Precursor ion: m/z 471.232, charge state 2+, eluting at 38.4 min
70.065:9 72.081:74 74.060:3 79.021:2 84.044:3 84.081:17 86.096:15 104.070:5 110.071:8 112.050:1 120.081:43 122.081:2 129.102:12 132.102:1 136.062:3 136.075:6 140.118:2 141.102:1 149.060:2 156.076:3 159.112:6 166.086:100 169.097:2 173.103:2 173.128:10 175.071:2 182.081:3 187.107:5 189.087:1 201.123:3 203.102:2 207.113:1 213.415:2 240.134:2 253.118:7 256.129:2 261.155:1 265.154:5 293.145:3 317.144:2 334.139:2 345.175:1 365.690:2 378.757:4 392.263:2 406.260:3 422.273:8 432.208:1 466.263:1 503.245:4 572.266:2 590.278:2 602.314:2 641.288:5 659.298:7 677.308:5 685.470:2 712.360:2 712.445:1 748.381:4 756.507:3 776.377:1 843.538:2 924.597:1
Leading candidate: KGSTESSVF
Match confidence: weak
Could also be: SSKEASSVF [very weak]
Peak annotations for the leading candidate:
- 72.08: imm. V
- 74.06: imm. T
- 84.04: imm. E-18
- 84.08: imm. K-17
- 120.08: imm. F
- 159.11: int SV-28
- 166.09: y1
- 169.10: b2-17
- 175.07: int SS
- 187.11: int SV
- 189.09: int ST
- 256.13: b3-17
- 265.15: y2
- 503.25: b5
- 572.27: b6-18
- 590.28: b6
- 659.30: b7-18
- 677.31: b7
- 748.38: a8
- 776.38: b8

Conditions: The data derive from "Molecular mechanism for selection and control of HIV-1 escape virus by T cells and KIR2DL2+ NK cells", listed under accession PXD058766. The study covers Homo sapiens and Human immunodeficiency virus 1. The study examines how HLA-C*12:02-restricted CD8+ T cells select an HIV-1 Pol escape mutant (PolV472A) and how KIR2DL2+ NK cells recognise cells infected with it. HLA class I immunopeptidomes were profiled from CD4.221-C*12:02 cells infected with wild-type NL4-3 or the PolV472A mutant virus, each sample split into odd and even HPLC fraction pools. These are peptides measured without any protease digest. Which instrument? Q Exactive HF.